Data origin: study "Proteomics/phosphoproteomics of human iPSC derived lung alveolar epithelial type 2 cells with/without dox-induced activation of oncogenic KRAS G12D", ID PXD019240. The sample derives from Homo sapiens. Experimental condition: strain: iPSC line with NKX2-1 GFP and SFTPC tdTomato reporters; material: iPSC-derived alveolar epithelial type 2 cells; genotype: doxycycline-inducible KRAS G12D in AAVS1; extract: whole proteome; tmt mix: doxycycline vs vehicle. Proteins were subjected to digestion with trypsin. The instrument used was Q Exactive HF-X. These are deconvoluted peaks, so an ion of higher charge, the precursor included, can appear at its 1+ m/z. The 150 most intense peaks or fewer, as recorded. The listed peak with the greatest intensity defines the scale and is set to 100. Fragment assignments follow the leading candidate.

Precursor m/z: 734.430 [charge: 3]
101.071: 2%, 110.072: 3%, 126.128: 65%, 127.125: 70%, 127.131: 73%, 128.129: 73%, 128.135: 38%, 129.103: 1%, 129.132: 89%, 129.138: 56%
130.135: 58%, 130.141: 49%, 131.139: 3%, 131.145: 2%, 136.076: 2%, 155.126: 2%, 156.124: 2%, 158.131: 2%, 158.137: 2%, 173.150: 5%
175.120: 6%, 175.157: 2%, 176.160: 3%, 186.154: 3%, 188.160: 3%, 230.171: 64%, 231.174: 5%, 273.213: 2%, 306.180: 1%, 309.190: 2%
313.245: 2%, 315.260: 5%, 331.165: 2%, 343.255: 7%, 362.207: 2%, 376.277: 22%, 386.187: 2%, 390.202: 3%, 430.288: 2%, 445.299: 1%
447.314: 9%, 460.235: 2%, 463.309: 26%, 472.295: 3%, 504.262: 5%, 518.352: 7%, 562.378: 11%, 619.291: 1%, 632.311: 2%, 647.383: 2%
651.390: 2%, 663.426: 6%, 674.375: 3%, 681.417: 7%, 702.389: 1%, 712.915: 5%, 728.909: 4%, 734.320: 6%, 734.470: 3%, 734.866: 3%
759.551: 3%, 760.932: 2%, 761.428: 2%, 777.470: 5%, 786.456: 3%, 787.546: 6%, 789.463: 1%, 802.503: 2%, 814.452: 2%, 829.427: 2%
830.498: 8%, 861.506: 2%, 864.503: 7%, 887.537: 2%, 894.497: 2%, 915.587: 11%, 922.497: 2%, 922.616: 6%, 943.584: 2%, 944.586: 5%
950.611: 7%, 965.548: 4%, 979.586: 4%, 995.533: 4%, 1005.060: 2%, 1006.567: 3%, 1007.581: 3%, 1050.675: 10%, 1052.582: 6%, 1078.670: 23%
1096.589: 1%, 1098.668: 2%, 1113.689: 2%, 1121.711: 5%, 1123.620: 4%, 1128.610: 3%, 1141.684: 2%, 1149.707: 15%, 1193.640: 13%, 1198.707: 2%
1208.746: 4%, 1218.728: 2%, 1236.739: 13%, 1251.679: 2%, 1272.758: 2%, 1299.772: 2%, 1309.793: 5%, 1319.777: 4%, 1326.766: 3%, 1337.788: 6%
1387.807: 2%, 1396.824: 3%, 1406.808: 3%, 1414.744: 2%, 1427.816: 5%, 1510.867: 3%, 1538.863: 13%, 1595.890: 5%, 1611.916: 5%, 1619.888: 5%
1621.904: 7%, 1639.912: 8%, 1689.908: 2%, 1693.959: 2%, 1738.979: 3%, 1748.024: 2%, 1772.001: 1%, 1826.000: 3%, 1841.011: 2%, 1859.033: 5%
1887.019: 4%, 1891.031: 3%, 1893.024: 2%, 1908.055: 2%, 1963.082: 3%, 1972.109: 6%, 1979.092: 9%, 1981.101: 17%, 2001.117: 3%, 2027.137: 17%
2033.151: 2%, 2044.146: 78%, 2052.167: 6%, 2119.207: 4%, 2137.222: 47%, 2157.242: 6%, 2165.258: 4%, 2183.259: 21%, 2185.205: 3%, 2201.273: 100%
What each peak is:
101.07,imm Q
126.13,reporter ion
127.13,reporter ion
127.13,reporter ion
128.13,reporter ion
128.14,reporter ion
129.13,reporter ion
129.14,reporter ion
130.14,reporter ion
130.14,reporter ion
131.14,reporter ion
131.15,reporter ion
136.08,imm Y
230.17,cleaved tag
231.17,cleaved tag isotope
315.26,a1+
343.26,b1+
376.28,y1+
430.29,b2+
445.30,y2-H2O+
463.31,y2+
562.38,y3+
663.43,y4+
712.92,b9++
759.55,a3+
760.93,b10-H2O++
761.43,b10-H2O++ isotope
777.47,y5+
787.55,b3+
864.50,y6+
922.62,a4+
950.61,b4+
965.55,y7+
1050.68,a5+
1052.58,y8+
1078.67,b5+
1121.71,a6+
1123.62,y9+
1149.71,b6+
1208.75,a7+
1218.73,b7-H2O+
1236.74,b7+
1251.68,y10+
1309.79,a8+
1319.78,b8-H2O+
1337.79,b8+
1406.81,b9-H2O+
1414.74,y11+
1510.87,a10+
1538.86,b10+
1611.92,a11+
1621.90,b11-H2O+
1639.91,b11+
1738.98,b12+
1772.00,y12+
1826.00,b13+
1841.01,y13-H2O+
1859.03,y13+
2201.27,precursor+
Suggested sequence: [TMT6plex]-LSK[TMT6plex]YQASTSNTVSK[TMT6plex]
Est. probability: 99%
Mods: a TMT 6/10/11-plex tag on the N-terminus, a TMT 6/10/11-plex tag on K3 and a TMT 6/10/11-plex tag on K14; Theoretical neutral mass: 2200.2672 Da; Bonds covered: 13 of 13; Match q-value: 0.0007; Species: Homo sapiens; Order not fixed by the main ion series: none